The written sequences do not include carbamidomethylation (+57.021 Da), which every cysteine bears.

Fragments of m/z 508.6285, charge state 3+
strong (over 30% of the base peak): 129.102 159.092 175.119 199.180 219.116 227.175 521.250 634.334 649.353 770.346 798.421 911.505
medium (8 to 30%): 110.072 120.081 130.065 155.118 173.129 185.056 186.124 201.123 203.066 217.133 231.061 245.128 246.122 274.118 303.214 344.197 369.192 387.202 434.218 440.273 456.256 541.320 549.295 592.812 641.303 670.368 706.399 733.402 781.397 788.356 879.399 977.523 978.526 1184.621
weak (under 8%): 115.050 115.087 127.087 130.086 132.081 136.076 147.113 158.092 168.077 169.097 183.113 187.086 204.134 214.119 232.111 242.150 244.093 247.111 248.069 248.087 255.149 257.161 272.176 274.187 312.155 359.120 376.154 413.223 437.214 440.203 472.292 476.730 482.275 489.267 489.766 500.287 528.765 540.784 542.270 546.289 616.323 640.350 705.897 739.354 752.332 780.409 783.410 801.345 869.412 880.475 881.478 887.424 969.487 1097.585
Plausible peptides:
1. ILISWLQETHRK (prob. 99%)
Formula: C70H114N20O18; Theoretical neutral mass: 1522.8620 Da; Explained intensity: 44%; Backbone bonds with an ion: 11 of 11; Protein: AB hydrolase-1 domain-containing protein (ephx2, A0A8C4DTQ7); Protein positions: 540-551; Protein's organism: Dicentrarchus labrax; Measured neutral mass: 1522.864 Da; Stretches of unproven order: none
Fragment assignments: 147.113 = y1 | 303.214 = y2 | 440.273 = y3 | 541.320 = y4 | 670.368 = y5 | 798.421 = y6 | 911.505 = y7 | 456.256 = y7++ | 1097.585 = y8 | 549.295 = y8++ | 1184.621 = y9 | 592.812 = y9++ | 649.353 = y10++ | 705.897 = y11++ | 227.175 = b2 | 129.102 = y1-H2O | 130.086 = y1-NH3 | 780.409 = y6-H2O | 781.397 = y6-NH3 | 540.784 = y8-NH3++ | 640.350 = y10-H2O++ | 199.180 = a2 | 369.192 = int(ISW-H2O) | 387.202 = int(ISW) | 500.287 = int(LISW) | 110.072 = imm H | 159.092 = imm W | 706.399 = y11++ isotope
Likely also present: DDQGKPFVLSCVR, charge 3, m/z 507.59; its peaks: 175.119 = y1 | 231.061 = b2 | 274.187 = y2 | 359.120 = b3 | 434.218 = y3 | 521.250 = y4 | 634.334 = y5 | 733.402 = y6 | 788.356 = b7 | 880.475 = y7 | 887.424 = b8 | 977.523 = y8

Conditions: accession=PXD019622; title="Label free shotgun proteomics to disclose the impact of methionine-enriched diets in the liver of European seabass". The biological material was derived from Dicentrarchus labrax. Conditions of this sample: material: liver; time: 85 days of feeding. Digestion: trypsin. The experiment used Q Exactive as its mass spectrometer.